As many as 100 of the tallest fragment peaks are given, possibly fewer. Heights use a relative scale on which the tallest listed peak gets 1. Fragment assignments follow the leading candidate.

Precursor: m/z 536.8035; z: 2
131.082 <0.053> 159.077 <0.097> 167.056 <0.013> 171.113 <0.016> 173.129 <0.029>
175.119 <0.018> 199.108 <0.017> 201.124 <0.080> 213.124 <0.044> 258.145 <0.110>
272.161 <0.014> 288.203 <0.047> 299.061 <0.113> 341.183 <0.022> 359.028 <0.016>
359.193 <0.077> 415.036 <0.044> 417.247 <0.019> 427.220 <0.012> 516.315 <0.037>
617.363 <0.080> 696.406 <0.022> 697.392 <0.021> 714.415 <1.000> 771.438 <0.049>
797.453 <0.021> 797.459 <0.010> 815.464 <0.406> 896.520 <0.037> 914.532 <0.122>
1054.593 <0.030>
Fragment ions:
131.082	a2
159.077	b2
171.113	internal AV
173.129	internal VT-CO
175.119	y1
199.108	internal TP
201.124	internal VT
258.145	b3
272.161	internal AVT
288.203	y2
341.183	b4-H2O
359.193	b4
417.247	y3
427.220	internal PTVE
516.315	y4
617.363	y5
696.406	y6-H2O
697.392	y6-NH3
714.415	y6
797.453	y7-H2O
815.464	y7
896.520	y8-H2O
914.532	y8
Assignment: SAVTPTVELR
Confidence in the match: 99%
Modifications: none
Elemental formula: C46H81N13O16
Calculated monoisotopic mass: 1071.5924 Da
Error: +0.0 ppm
Matched intensity: 88%
Bonds covered: 8 of 9
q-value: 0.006
Taxon: Trichoplusia ni
Peptide ends: one end was not made by the enzyme
Order not fixed by the main ion series: S1-A2

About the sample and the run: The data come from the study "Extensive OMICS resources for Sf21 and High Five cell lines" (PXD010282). The study's record names Spodoptera frugiperda and Trichoplusia ni. Recorded for this sample: strain: High Five; material: cells; extract: tryptic peptides, high pH reversed-phase prefractionated; method: MaxQuant Andromeda peak list, HCD FTMS. Peptides were generated by digestion with trypsin. The software merged each recognised isotope cluster into one peak at charge 1.